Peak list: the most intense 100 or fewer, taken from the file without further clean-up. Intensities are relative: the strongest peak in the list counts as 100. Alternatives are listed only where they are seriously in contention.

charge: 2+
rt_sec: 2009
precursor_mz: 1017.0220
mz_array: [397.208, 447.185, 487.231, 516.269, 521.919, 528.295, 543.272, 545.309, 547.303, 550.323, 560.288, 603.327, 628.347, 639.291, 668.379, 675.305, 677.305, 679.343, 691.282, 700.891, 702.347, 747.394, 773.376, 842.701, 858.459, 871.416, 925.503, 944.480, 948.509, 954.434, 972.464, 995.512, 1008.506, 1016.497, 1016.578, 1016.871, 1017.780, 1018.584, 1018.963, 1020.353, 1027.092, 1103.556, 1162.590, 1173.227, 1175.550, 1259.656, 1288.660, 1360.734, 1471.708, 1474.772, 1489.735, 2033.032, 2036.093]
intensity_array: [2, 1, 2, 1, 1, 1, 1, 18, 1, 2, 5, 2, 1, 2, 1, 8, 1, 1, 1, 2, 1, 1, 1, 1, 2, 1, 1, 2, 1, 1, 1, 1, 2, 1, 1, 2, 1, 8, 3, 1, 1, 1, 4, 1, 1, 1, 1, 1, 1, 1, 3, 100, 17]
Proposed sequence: TGC[Carbamidomethyl]KLDPVTNTVTTPPGFK
Posterior probability: 90%
PTMs: carbamidomethylation on C3
Chemical formula: C89H145N23O29S
Calculated monoisotopic mass: 2032.0299 Da
Precursor error: -0.2 ppm
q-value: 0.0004
Protein match: 3-methylmercaptopropionyl-CoA dehydrogenase (CCNA_00078, A0A0H3C3Q3)
Position in protein: 62-80
Species: Caulobacter vibrioides
Observed mass: 2032.029 Da
Residues whose order the peaks leave open: T1-L5, P7-V8, N10-V12, P15-K19
Fragment matches:
m/z 545.309: y5
m/z 675.305: b6
m/z 560.288: b5
m/z 1162.590: y11
m/z 1008.506: precursor-NH3^2
m/z 944.480: a9
m/z 871.416: b8
m/z 747.394: y7
m/z 972.464: b9
m/z 1471.708: b14-NH3
m/z 628.347: y6-H2O

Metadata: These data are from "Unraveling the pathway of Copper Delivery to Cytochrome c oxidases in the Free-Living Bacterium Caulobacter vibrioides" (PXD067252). The sample originates from Caulobacter vibrioides NA1000. The sample: strain: NA1000; material: whole cells. The sample was digested using trypsin. MS/MS acquired on timsTOF Pro.